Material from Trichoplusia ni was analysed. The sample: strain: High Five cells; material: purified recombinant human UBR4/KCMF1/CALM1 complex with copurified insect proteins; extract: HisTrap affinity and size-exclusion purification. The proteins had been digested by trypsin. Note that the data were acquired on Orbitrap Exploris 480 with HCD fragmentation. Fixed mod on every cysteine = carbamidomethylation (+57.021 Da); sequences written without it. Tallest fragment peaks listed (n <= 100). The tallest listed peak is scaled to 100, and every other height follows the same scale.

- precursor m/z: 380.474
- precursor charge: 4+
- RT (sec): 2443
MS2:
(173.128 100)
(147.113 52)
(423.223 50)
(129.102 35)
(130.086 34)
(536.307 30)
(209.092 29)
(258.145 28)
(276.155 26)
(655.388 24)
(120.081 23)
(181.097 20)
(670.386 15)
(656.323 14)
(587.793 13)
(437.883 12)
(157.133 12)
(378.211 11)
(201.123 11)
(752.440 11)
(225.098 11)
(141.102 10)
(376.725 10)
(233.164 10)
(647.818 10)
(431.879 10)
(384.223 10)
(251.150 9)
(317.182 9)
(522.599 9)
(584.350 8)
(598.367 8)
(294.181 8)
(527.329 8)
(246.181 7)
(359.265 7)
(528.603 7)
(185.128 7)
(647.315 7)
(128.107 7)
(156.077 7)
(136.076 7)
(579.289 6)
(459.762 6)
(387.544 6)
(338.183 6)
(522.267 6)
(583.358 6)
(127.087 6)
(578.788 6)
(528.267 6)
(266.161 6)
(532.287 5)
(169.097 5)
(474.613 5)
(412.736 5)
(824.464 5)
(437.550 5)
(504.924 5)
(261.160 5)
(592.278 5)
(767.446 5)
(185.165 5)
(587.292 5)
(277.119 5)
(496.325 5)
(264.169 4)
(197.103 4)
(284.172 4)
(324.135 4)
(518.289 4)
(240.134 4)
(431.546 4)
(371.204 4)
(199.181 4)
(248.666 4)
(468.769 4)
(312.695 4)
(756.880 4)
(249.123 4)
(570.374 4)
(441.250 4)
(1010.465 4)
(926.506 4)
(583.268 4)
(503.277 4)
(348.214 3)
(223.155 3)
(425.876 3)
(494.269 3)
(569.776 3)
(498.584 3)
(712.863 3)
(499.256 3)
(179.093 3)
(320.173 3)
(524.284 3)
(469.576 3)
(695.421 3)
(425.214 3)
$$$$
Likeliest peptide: PAVRVTAGPSSHLVK - 99%
PTMs: none
Molecular formula: C67H115N21O19
Matched intensity: 28%
Protein's organism: Trichoplusia ni
Neutral mass: 1517.867 Da
Order not fixed by the main ion series: V3-T6
Fragment matches:
- y1-H2O, 129.102
- y1-NH3, 130.086
- a2, 141.102
- y1, 147.113
- b2, 169.097
- y2, 246.181
- y4++, 248.666
- b6++, 312.695
- int(SHL-H2O), 320.173
- int(SHL), 338.183
- b7++, 348.214
- y3, 359.265
- b8++, 376.725
- y7++, 384.223
- b12+++, 387.544
- y8++, 412.736
- int(SSHL), 425.214
- b10-H2O++, 459.762
- b10++, 468.769
- y14+++, 474.613
- y4, 496.325
- b11-H2O++, 503.277
- int(PSSHL), 522.267
- y5, 583.358
- y6, 670.386
- b7, 695.421
- b8, 752.440
- y7, 767.446
- y8, 824.464